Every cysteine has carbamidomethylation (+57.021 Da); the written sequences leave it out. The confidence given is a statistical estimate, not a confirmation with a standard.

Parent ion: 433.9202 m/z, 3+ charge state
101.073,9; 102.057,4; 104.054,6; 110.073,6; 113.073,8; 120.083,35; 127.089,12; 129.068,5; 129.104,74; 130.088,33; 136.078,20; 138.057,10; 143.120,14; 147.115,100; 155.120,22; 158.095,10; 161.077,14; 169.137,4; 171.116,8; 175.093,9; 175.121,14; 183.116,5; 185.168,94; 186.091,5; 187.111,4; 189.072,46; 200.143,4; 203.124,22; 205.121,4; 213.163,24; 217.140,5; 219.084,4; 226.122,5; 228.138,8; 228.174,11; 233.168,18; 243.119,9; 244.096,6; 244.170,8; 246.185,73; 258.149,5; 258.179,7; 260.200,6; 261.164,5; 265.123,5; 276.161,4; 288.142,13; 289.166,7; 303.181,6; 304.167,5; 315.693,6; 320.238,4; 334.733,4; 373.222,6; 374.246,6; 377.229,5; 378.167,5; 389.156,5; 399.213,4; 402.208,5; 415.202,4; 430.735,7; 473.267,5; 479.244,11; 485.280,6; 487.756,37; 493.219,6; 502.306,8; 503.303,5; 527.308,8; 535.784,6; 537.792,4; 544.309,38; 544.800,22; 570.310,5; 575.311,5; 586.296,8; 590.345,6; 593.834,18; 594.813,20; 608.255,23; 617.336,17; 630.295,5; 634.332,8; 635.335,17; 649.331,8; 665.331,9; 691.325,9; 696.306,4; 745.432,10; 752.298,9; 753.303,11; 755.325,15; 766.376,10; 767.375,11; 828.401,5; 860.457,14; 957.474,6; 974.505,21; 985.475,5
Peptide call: IVINDKDQNLK (99%)
Mods: none
Elemental formula: C56H98N16O19
Theoretical neutral mass: 1298.7194 Da
Precursor error: +14.9 ppm
Matched intensity: 39%
Bonds covered: 10 of 10
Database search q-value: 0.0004
Measured neutral mass: 1298.739 Da
Assigned peaks: 101.07 -> imm. Q; 129.10 -> y1-18; 130.09 -> y1-17; 147.12 -> y1; 185.17 -> a2; 213.16 -> b2; 260.20 -> y2; 373.22 -> y6^2; 374.25 -> y3; 430.74 -> y7^2; 479.24 -> y8-17^2; 485.28 -> y4-17; 487.76 -> y8^2; 502.31 -> y4; 535.78 -> y9-17^2; 593.83 -> y10^2; 617.34 -> y5; 745.43 -> y6; 860.46 -> y7; 957.47 -> y8-17; 974.51 -> y8

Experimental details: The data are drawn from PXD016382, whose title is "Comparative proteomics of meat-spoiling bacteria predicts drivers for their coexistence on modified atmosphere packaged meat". Conditions of this sample: material: bacterial cells; medium: meat simulation medium; time: exponential growth phase. The proteins had been digested by trypsin. Recorded with HCD fragmentation (instrument: Q Exactive HF-X).